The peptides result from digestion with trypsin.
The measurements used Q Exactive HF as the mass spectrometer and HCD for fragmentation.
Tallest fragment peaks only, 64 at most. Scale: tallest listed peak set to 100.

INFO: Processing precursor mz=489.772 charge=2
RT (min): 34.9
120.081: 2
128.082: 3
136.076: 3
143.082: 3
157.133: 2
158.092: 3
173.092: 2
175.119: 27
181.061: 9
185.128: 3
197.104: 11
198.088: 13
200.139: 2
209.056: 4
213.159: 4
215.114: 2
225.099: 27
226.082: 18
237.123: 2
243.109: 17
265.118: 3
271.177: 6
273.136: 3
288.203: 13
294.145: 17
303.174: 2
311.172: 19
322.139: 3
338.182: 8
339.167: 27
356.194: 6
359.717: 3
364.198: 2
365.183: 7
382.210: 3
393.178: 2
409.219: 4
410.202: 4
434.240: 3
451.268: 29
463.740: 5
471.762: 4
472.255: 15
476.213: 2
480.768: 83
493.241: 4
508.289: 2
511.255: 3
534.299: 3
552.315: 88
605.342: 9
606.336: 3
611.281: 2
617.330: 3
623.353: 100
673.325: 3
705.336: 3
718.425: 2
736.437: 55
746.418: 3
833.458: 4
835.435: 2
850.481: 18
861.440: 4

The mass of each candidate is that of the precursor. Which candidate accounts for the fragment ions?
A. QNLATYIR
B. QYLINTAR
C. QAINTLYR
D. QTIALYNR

A. Matches (b and y ions) = 9 for A, 2 for B, 5 for C and 2 for D.

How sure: 99%
Fragment ions:
- 136.08: Imm-Y
- 157.13: int(LA-CO)
- 158.09: y1-NH3+
- 173.09: int(AT)
- 175.12: y1+
- 185.13: int(LA)
- 215.11: a2+
- 225.10: b2-H2O+
- 226.08: b2-NH3+
- 237.12: int(TY-CO)
- 243.11: b2+
- 265.12: int(TY)
- 271.18: y2-NH3+
- 288.20: y2+
- 303.17: y5-H2O++
- 338.18: b3-H2O+
- 339.17: b3-NH3+
- 356.19: b3+
- 359.72: y6-H2O++
- 409.22: b4-H2O+
- 410.20: b4-NH3+
- 434.24: y3-NH3+
- 451.27: y3+
- 480.77: p-H2O++
- 511.26: b5-NH3+
- 534.30: y4-H2O+
- 552.32: y4+
- 605.34: y5-H2O+
- 623.35: y5+
- 673.33: b6-H2O+
- 718.43: y6-H2O+
- 736.44: y6+
- 833.46: y7-NH3+
- 850.48: y7+